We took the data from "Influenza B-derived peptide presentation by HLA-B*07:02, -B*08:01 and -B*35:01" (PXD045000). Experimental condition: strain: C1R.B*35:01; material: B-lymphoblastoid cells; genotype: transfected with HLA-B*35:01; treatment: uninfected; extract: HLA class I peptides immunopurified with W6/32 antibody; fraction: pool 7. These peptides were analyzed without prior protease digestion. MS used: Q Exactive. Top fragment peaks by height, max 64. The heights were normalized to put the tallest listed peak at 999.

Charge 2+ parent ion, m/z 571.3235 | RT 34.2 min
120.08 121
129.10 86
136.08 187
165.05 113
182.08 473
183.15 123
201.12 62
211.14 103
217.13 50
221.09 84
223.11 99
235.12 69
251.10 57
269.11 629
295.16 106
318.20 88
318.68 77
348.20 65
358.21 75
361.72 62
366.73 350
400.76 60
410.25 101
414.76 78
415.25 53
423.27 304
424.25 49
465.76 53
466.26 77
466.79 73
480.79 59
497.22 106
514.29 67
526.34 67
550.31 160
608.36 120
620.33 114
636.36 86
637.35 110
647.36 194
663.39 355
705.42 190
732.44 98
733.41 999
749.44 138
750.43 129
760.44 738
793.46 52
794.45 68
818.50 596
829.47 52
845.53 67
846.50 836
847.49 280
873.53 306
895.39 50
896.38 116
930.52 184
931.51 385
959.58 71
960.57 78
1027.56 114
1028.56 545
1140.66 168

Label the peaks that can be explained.
182.08: y1 | 269.11: y2 | 794.45: y7 | 931.51: y8 | 466.26: y8²⁺ | 1028.56: y9 | 211.14: b2 | 348.20: b3 | 647.36: b6 | 760.44: b7 | 873.53: b8 | 960.57: b9 | 480.79: b9²⁺ | 251.10: y2-H2O | 183.15: a2 | 845.53: a8 | 136.08: immonium Y

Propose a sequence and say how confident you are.
1. LPHKGNILSY - 0.99
Further peaks fit a co-eluting peptide: LPHRTQILY (2+, m/z 570.83): 295.16: y2 | 733.41: b6 | 793.46: y6 | 846.50: b7 | 930.52: y7 | 959.58: b8